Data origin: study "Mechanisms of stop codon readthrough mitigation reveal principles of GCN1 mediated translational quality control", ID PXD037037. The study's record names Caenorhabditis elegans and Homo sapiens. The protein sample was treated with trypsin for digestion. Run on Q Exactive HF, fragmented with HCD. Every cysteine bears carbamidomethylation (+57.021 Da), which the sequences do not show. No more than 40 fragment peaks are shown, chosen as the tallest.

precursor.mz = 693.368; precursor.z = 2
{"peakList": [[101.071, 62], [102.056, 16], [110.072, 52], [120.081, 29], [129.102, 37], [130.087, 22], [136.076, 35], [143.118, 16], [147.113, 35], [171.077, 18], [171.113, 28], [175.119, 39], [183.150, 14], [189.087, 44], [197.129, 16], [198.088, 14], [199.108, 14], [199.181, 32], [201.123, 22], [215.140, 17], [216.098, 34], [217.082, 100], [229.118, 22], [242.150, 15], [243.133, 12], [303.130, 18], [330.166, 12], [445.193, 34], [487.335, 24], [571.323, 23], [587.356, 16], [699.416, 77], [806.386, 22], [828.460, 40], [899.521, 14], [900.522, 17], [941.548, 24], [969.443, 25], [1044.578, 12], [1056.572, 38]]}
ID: SEIDIEPDAIRK
Chance of being right: 99%
Modified residues: none
Chemical formula: C59H100N16O22
Backbone bonds with an ion: 7 of 11
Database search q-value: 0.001
Observed mass: 1384.721 Da
Order not fixed by the main ion series: S1-E2, P7-D8, A9-R11
Peak identities: 147.113 y1; 487.335 y4; 699.416 y6; 828.460 y7; 941.548 y8; 1056.572 y9; 217.082 b2; 330.166 b3; 445.193 b4; 129.102 y1-H2O; 130.087 y1-NH3; 189.087 a2; 102.056 imm(E)